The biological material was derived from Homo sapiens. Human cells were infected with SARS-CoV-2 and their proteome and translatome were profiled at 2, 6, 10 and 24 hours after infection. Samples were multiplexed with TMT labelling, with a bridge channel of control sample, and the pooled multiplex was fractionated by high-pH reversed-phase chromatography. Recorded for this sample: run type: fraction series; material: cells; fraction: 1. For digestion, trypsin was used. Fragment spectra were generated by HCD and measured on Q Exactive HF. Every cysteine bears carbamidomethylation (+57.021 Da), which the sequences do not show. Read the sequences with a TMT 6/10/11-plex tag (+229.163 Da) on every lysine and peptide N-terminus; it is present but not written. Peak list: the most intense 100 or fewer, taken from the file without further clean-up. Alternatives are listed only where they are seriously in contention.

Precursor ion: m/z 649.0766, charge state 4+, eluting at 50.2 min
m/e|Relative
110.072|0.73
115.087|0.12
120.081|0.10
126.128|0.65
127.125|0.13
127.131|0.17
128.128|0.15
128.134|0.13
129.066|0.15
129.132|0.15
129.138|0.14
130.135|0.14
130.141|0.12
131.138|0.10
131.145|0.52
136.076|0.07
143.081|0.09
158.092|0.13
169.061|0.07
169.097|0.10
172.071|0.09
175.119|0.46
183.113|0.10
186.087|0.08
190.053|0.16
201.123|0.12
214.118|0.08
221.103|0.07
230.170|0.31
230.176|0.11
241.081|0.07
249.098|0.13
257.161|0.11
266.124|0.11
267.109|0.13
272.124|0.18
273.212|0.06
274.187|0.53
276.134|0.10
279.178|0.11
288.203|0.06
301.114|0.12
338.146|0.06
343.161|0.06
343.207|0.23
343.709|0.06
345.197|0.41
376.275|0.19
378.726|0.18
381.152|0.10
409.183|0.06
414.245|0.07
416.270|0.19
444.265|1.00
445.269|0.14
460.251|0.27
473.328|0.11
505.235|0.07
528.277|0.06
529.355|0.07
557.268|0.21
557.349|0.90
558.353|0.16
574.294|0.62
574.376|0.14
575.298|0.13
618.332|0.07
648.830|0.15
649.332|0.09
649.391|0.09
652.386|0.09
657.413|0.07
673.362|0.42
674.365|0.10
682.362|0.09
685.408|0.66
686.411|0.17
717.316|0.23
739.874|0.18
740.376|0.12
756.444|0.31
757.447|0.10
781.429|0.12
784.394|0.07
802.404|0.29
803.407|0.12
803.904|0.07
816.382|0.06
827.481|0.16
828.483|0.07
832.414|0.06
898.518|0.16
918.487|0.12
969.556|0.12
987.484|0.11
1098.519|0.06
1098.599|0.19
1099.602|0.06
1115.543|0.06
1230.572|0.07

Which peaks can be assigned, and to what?
y1 at 175.119, y2 at 274.187, y4 at 460.251, y5 at 574.294, y6 at 673.362, y7 at 802.404, y9 at 987.484, y10 at 1115.543, y11 at 1230.572, b1 at 345.197, b2 at 444.265, b3 at 557.349, b4 at 685.408, b5 at 756.444, b6 at 827.481, b7 at 898.518, b8 at 969.556, b9 at 1098.599, b10(2+) at 618.332, b11(2+) at 682.362, b12(2+) at 739.874, b14(2+) at 832.414, y1-NH3 at 158.092, y2-NH3 at 257.161, y5-NH3 at 557.268, y7-H2O at 784.394, y10-NH3 at 1098.519, a2 at 416.270, a3 at 529.355, a4 at 657.413, internal-AA-CO at 115.087, internal-AA at 143.081, internal-NG at 172.071, internal-QG at 186.087, internal-VN at 214.118, internal-EH-H2O at 249.098, internal-HQ at 266.124, internal-EH at 267.109, internal-AAE at 272.124, internal-DQG at 301.114, internal-AEH at 338.146, internal-EVN at 343.161, internal-HQD at 381.152, internal-AAEH at 409.183, immonium H at 110.072, cleaved tag at 230.170, reporter at 126.128, reporter at 127.125, reporter at 127.131, reporter at 128.128, reporter at 128.134, reporter at 129.132, reporter at 129.138, reporter at 130.135, reporter at 130.141, reporter at 131.138, reporter at 131.145, b2 iso1 at 445.269, b3 iso1 at 558.353, y5 iso1 at 575.298, y6 iso1 at 674.365, b4 iso1 at 686.411, b12(2+) iso1 at 740.376, b5 iso1 at 757.447, y7 iso1 at 803.407, b6 iso1 at 828.483, b9 iso1 at 1099.602

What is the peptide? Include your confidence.
DVLQAAAAEHQDQGQEVNGEVR
Conf.: secure, 99%
Runners-up: nothing close

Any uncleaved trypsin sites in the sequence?
None.

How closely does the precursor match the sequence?
Theoretical m/z = 649.0756, thus error = +1.6 ppm.

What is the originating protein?
Golgin subfamily A member 3 (GOLGA3, Q08378), residues 363 to 384.

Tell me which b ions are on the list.
b1, b2, b3, b4, b5, b6, b7, b8, b9, b10, b11, b12 and b14.